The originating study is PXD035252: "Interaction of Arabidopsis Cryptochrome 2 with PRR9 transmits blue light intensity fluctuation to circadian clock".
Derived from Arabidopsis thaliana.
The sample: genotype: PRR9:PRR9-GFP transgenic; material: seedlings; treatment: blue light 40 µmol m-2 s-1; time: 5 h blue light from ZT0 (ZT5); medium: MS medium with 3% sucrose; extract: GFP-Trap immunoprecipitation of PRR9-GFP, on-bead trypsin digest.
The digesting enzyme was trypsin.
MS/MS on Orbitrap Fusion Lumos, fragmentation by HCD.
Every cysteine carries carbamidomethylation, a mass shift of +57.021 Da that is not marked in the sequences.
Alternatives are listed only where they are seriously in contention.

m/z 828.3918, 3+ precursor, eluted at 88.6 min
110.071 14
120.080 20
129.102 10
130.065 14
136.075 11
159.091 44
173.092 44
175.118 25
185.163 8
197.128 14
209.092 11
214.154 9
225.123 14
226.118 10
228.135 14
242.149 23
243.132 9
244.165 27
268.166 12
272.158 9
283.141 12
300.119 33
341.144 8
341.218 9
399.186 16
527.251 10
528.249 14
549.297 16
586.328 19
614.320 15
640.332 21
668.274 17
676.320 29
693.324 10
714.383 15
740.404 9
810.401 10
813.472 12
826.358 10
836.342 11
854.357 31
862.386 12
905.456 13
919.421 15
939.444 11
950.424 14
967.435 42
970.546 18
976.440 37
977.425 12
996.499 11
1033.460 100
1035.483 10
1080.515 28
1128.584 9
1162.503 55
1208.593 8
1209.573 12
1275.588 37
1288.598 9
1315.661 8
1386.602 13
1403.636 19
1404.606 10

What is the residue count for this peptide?
23 residues long.

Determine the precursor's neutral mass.
By the relation M = (m/z − 1.00728) × 3, M is 2482.154 Da.

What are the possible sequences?
  GHGSGANSWLIQLEGGGWCNNIR, 0.99

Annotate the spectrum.
1033.46 [y9]; 1162.50 [y10]; 159.09 [Imm-W]; 967.44 [b10]; 1275.59 [y11]; 976.44 [y8]; 854.36 [b9]; 676.32 [y5]; 1080.52 [b11]; 175.12 [y1]; 242.15 [internal IQ]; 1403.64 [y12]; 668.27 [b8]; 919.42 [y7]; 225.12 [internal LE-18]; 110.07 [Imm-H]; 228.14 [internal NI]; 950.42 [b10-17]; 1386.60 [y12-17]; 862.39 [y6]; 836.34 [b9-18]; 939.44 [a10]; 693.32 [y12-18^2]; 1035.48 [y18-18^2]; 826.36 [a9]; 214.15 [internal IQ-28]; 243.13 [internal LE]; 1208.59 [b12]

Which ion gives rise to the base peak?
m/z 1033.460 is assigned as y9, that is, the last 9 residues (GGGWCNNIR), charge 1+.